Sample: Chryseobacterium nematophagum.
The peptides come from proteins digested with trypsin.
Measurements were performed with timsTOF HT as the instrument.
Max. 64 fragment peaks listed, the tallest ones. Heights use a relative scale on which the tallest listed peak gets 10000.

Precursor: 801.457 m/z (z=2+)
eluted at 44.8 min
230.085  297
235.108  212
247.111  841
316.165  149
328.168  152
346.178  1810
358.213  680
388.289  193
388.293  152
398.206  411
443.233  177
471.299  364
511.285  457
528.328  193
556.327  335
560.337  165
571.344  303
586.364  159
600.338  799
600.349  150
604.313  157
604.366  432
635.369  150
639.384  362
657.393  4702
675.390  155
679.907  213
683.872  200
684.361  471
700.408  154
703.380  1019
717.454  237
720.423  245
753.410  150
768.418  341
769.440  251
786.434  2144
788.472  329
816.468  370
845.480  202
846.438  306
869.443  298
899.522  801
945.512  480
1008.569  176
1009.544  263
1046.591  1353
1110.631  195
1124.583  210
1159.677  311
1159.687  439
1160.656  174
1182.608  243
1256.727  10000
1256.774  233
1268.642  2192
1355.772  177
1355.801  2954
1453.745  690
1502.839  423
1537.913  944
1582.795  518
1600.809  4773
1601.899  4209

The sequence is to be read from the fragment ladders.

The neutral mass of the precursor (m/z 801.457, 2+) is 1600.899 Da.

y ions: C-terminus first, starting mass water plus a proton (19.018):
y? 388.293: +369.275 = a stretch that the mass alone does not identify
y? 560.337: +172.044 = possibly D + G (order not shown)
y? 657.393: +97.056 = P
y? 786.434: +129.041 = E
y? 899.522: +113.088 = L/I
y? 1046.591: +147.069 = F
y? 1159.677: +113.086 = L/I
y? 1256.727: +97.050 = P
y? 1355.801: +99.074 = V
y? 1502.839: +147.038 = M(+15.99)
Last y ion to whole peptide (MH+): 99.07 = V

Take a proton (1.007) as the start and read the b series from the N-terminus:
b2 247.111: +246.104 = possibly M(+15.99) + V (order not shown)
b3 346.178: +99.067 = V
b4 443.233: +97.055 = P
b6 703.380: +260.147 = possibly F + L/I (order not shown)
b7 816.468: +113.088 = L/I
b8 945.512: +129.044 = E

These singly charged ions give only part of the sequence: VM[Oxidation]VPLFLEP(172.044 Da)(369.275 Da). L is written for L/I.

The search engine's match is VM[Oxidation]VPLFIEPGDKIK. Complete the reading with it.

172.044 = GD (calculated 172.048)
369.275 = KIK (calculated 369.274)
The peptide's calculated mass is 1600.890 Da.

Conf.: 99%
Fragment annotation:
388.29	y3
560.34	y5
657.39	y6
786.43	y7
899.52	y8
1046.59	y9
1159.68	y10
1256.73	y11
1355.80	y12
1502.84	y13
247.11	b2
346.18	b3
443.23	b4
703.38	b6
816.47	b7
945.51	b8
639.38	y6-H2O
768.42	y7-H2O
571.34	y10-H2O^2
328.17	b3-H2O
675.39	a6
788.47	a7
1601.90	precursor
358.21	internal PLF
398.21	internal PGDK
471.30	internal PLFI
511.29	internal PGDKI
600.34	internal PLFIE